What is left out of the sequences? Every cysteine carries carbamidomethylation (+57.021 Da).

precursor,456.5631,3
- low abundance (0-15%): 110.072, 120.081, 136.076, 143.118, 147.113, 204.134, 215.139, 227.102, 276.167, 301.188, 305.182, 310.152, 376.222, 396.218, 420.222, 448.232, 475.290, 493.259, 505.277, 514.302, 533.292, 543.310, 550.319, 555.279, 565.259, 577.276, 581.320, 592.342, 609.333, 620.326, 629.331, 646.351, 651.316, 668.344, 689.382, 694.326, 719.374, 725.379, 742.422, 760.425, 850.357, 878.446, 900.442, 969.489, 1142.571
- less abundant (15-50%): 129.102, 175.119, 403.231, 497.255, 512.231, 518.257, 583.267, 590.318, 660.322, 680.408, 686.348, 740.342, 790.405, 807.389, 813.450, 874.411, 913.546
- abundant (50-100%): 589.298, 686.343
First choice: ATHMAAVPADIDR 0.99
Modified residues: none; Theoretical neutral mass: 1366.6663 Da; Error: +0.8 ppm; Backbone bonds with an ion: 8 of 12; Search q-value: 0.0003; From protein: Methyltransferase type 11 domain-containing protein (CHLRE_12g503650v5, A8IJL8); Organism: Chlamydomonas reinhardtii; Order not fixed by the main ion series: A1-H3, M4-A5, I11-D12
Fragment assignments: Imm-H (110.072); y1 (175.119); b3 (310.152); y3 (403.231); y8-17(2+) (420.222); b5 (512.231); y4 (518.257); b6-18 (565.259); b6 (583.267); y5 (589.298); y6-18 (668.344); y6 (686.348)

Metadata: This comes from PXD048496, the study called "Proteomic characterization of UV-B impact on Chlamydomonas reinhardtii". organism=Chlamydomonas reinhardtii. Conditions of this sample: material: cells, membrane-enriched pellet; treatment: control (UV-B blocked); time: 16 h; medium: High Salt Medium. The protease used was trypsin. The spectra were recorded on Q Exactive HF.